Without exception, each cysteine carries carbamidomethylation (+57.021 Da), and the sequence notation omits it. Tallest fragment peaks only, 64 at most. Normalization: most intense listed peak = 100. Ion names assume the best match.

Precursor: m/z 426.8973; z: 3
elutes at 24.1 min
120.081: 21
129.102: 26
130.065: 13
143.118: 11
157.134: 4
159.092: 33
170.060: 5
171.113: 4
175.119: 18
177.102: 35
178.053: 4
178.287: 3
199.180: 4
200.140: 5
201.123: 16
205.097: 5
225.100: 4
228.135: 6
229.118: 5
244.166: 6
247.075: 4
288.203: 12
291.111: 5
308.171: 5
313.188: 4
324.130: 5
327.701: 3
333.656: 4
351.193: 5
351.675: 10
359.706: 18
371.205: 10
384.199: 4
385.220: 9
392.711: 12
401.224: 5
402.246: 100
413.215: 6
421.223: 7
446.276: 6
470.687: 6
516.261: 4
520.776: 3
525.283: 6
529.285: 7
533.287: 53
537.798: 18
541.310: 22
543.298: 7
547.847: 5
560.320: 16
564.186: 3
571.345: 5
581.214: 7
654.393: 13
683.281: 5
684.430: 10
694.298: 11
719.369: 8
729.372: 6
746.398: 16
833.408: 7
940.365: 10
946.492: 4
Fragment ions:
175.119	y1
288.203	y2
402.246	y3
533.287	y4
719.369	y5
833.408	y6
946.492	y7
537.798	y8^2
205.097	b2
446.276	b4
560.320	b5
746.398	b6
385.220	y3-17
516.261	y4-17
351.675	y5-17^2
529.285	y8-17^2
543.298	b5-17
729.372	b6-17
177.102	a2
421.223	p-17^3
200.140	LN-28 internal
228.135	LN internal
120.081	immonium F
159.092	immonium W
Candidate: GFKLNWMNLR
Estimated probability: 99%
Modified residues: none
Precursor error: -0.2 ppm
Cleavages seen: 8 of 9
Organism: Mus musculus
Measured neutral mass: 1277.670 Da
Residues the ladder does not order: G1-F2

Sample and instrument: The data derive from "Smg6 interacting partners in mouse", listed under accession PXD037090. Sample from Mus musculus. Conditions of this sample: material: chromatoid body from testis; genotype: Smg6 germ-cell conditional knockout (Ngn3-Cre); extract: DDX4 immunoprecipitation (chromatoid body isolation). Digestion protease: trypsin. Fragmentation: HCD; instrument: LTQ Orbitrap Elite.